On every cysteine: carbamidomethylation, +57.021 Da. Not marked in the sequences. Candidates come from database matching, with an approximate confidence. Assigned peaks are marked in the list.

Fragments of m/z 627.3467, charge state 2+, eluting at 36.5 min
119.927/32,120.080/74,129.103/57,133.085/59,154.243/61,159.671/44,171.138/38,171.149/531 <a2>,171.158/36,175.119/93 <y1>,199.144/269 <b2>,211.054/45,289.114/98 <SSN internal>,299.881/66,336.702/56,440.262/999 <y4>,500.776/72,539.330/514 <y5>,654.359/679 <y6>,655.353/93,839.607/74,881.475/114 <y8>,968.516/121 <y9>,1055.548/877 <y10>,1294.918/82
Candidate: VVSSNIDVPPAR, probability 99%
Modifications: none; Precursor mass error: +1.0 ppm; Backbone bonds with an ion: 7 of 11; Protein: Zinc finger protein 704 (ZNF704, Q6ZNC4); Taxon: Homo sapiens

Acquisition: Sampled organism(s): Homo sapiens. Protein digestion was performed with trypsin. Fragmentation method: HCD.